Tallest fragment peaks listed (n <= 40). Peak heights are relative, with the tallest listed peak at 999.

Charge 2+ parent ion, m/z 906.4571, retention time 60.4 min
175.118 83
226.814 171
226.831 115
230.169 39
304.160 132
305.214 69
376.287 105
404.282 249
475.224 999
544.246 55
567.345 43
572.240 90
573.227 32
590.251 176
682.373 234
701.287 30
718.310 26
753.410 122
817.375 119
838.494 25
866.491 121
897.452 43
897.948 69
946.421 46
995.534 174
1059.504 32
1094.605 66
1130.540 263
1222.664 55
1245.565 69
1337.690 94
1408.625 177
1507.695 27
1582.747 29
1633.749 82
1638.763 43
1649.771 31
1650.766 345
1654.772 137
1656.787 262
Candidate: (+304.21)-VYDALEVQN(+0.98)GNER [almost certain]
Modifications: a TMTpro tag on the N-terminus and deamidation on N9 | Molecular formula: C71[13C]7H123N19[15N]2O28 | Monoisotopic mass: 1810.9022 Da | Mass error: -1.4 ppm | Measured neutral mass: 1810.900 Da | Stretches of unproven order: G10-N11
Matched peaks:
475.22  y_4
1130.54  y_10
404.28  b_1
682.37  b_3
1408.63  y_12
590.25  y_5
995.53  b_6
304.16  y_2
753.41  b_4
866.49  b_5
817.38  y_7
376.29  a_1
1337.69  b_9
572.24  y_5-H2O
175.12  y_1
1245.57  y_11
305.21  whole tag
897.95  p-NH3^2
1094.61  b_7
1222.66  b_8
946.42  y_8
567.35  b_2
897.45  p-H2O^2
1059.50  y_9
573.23  y_5-NH3
701.29  y_6-NH3
718.31  y_6
838.49  a_5

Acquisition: Protease used: trypsin. Mass spectrometer used: Orbitrap Fusion Lumos.